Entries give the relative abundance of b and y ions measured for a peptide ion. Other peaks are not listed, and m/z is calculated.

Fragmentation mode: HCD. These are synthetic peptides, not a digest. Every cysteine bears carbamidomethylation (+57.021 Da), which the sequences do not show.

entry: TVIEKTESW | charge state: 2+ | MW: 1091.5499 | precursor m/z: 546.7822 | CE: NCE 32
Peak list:
201.123,75 <b2>
205.097,23 <y1>
292.129,25 <y2>
314.207,5 <b3>
421.172,1 <y3>
443.250,3 <b4>
446.724,8 <y7^2>
522.219,6 <y4>
571.345,2 <b5>
650.314,43 <y5>
672.393,2 <b6>
779.357,49 <y6>
801.435,3 <b7>
888.467,3 <b8>
892.441,100 <y7>
991.509,2 <y8>

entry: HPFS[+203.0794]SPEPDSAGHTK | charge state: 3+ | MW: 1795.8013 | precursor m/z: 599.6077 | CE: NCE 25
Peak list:
235.119,100 <b2>
248.160,5 <y2>
300.659,2 <y6^2>
382.187,4 <b3>
385.219,1 <y3>
406.698,82 <y8^2>
442.241,7 <y4>
513.278,4 <y5>
519.746,5 <y10^2>
600.310,38 <y6>
715.337,13 <y7>
812.390,85 <y8>
830.378,1 <y14^2>
985.426,13 <b7>
1038.485,14 <y10>
1125.517,4 <y11>

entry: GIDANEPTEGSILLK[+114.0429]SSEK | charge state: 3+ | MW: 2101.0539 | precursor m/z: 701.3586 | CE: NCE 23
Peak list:
147.113,4 <y1>
171.113,19 <b2>
276.155,1 <y2>
286.140,21 <b3>
357.177,9 <b4>
363.187,2 <y3>
403.224,3 <y6^2>
450.219,10 <y4>
459.766,4 <y7^2>
471.220,2 <b5>
588.335,1 <y10^2>
600.262,7 <b6>
692.357,23 <y5>
703.380,2 <y12^2>
751.907,100 <y13^2>
805.441,15 <y6>
816.428,23 <y14^2>
873.449,38 <y15^2>
908.968,24 <y16^2>
918.525,16 <y7>
966.481,93 <y17^2>
1031.609,3 <y8>
1071.459,2 <b11>
1118.642,2 <y9>
1175.663,6 <y10>
1184.543,3 <b12>
1297.627,2 <b13>
1502.806,7 <y13>

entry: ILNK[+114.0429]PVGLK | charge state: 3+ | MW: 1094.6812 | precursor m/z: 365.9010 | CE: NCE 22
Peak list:
147.113,13 <y1>
227.175,28 <b2>
257.173,15 <y5^2>
292.182,12 <b4^2>
317.218,29 <y3>
341.218,8 <b3>
378.242,15 <y6^2>
416.287,15 <y4>
435.264,44 <y7^2>
491.806,39 <y8^2>
513.340,100 <y5>
583.356,8 <b4>
755.477,10 <y6>